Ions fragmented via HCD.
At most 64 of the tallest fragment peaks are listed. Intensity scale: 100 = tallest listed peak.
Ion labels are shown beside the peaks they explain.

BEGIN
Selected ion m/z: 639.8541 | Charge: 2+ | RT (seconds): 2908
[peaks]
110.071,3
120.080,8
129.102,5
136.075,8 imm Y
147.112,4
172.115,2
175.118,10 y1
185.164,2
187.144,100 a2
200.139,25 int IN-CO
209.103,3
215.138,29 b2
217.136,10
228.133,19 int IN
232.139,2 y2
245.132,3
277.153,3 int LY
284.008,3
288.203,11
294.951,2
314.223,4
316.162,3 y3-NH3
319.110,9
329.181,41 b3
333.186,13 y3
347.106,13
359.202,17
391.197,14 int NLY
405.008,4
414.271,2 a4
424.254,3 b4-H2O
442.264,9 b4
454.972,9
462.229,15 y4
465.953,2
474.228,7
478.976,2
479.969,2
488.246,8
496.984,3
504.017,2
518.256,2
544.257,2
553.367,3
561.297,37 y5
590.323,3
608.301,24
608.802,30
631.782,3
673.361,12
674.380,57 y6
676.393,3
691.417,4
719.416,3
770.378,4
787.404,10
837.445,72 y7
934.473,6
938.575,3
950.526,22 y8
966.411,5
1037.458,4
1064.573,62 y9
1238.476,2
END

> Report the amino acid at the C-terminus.
The residue is arginine (R).

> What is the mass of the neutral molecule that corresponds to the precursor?
1277.694 Da, from (m/z − 1.00728) × 2.

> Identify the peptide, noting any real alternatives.
TINLYLVETGR, confident, 99%

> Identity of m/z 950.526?
The peak at m/z 950.526 comes from y8, that is, the last 8 residues (LYLVETGR), charge 1+.

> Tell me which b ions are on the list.
b2, b3 and b4.

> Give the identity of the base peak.
The signal at m/z 187.144 corresponds to a2, namely the first 2 residues (TI), charge 1+, minus CO.

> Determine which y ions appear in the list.
y1, y2, y3, y4, y5, y6, y7, y8 and y9.